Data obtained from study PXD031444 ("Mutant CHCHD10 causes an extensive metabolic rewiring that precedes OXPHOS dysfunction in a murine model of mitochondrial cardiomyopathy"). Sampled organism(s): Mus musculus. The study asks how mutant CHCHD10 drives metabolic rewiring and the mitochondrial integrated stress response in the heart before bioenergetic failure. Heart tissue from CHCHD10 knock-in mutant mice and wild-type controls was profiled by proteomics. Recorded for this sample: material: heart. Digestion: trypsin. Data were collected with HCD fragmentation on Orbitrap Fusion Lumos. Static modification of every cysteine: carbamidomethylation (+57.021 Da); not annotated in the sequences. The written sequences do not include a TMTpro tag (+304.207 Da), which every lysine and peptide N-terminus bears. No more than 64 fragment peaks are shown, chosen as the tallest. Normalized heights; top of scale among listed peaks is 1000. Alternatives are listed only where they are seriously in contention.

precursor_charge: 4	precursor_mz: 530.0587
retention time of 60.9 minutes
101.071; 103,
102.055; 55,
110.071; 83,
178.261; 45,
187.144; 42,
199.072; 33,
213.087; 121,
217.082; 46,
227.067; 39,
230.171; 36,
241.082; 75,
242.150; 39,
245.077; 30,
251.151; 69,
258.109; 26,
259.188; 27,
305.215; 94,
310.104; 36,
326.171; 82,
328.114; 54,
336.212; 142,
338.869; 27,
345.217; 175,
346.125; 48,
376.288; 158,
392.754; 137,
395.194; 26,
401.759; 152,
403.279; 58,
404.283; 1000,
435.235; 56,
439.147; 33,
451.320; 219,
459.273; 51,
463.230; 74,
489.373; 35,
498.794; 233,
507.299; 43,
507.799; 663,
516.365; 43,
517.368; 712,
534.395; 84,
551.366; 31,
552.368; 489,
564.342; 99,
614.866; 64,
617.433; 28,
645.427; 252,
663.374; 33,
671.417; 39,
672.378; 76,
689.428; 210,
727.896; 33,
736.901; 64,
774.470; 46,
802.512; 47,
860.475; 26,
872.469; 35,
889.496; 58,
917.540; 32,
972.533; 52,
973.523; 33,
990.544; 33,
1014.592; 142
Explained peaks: y1 +K 451.320, y2 +T 552.368, y3 +H 689.428, y3^2 345.217, y4 +L 802.512, y4^2 401.759, y5 +D 917.540, y5^2 459.273, y6 +P 1014.592, y6^2 507.799, y6^3 338.869, y7^2 +L 564.342, y8^2 +T 614.866, y9^2 +D 672.378, y10^2 +E 736.901, b1 +V 404.283, b2 +L 517.368, b3 +Q 645.427, b4 +E 774.470, b5 +D 889.496, b6 +T 990.544, y3-H2O 671.417, y3-H2O^2 336.212, y4-H2O^2 392.754, y6-H2O^2 498.794, y9-H2O^2 663.374, y10-H2O^2 727.896, b5-NH3 872.469, b6-H2O 972.533, b6-NH3 973.523, a1 376.288, a2 489.373, a3 617.433, int(DT-H2O) 199.072, int(PD) 213.087, int(DT) 217.082, int(ED-H2O) 227.067, int(LQ) 242.150, int(ED) 245.077, int(LH) 251.151, int(QE) 258.109, int(LPD) 326.171, int(EDT-H2O) 328.114, int(EDT) 346.125, int(PDLH) 463.230, imm Q 101.071, imm E 102.055, imm H 110.071, tag ion 305.215
Candidate: VLQEDTLPDLHTK, 99%
Mods: only the fixed ones
Molecular formula: C82[13C]14H159N19[15N]4O29
Monoisotopic mass: 2116.2025 Da
Bonds covered: 12 of 12
Protein: Basigin (Bsg, P18572)
Residues: 177-189
Taxon: Mus musculus
Measured neutral mass: 2116.206 Da